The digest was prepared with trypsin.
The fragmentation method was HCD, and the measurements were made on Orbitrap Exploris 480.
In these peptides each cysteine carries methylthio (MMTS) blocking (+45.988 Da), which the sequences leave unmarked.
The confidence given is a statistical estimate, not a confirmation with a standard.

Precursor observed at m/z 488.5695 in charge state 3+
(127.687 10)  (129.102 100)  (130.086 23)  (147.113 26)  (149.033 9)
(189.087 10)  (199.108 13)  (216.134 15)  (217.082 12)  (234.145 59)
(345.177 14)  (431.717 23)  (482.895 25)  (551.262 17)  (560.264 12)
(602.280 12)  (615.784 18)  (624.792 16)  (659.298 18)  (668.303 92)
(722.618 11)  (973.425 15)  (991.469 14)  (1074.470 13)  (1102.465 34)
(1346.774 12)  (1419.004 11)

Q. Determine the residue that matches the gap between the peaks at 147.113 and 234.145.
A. The peaks are 87.032 apart, matching serine (S) with residue mass 87.032.

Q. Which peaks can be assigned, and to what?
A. {"y1 +K": 147.11, "y2 +S": 234.15, "y7^2+": 431.72, "y8 +E": 991.47, "y9^2+ +Q": 560.26, "y10^2+ +E": 624.79, "y11^2+ +S": 668.30, "b2 +KS": 216.13, "b3 +E": 345.18, "b5 +QE": 602.28, "b9^2+": 551.26, "b10^2+ +E": 615.78, "b11^2+ +S": 659.30, "y1-H2O": 129.10, "y1-NH3": 130.09, "b2-NH3": 199.11, "parent-NH3^3+": 482.90, "int SE-CO": 189.09, "int SE": 217.08}

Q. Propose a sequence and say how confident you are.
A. KSEQEVRDEESK 99%

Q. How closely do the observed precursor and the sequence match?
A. With a calculated m/z of 488.5706, the error comes to -2.2 ppm.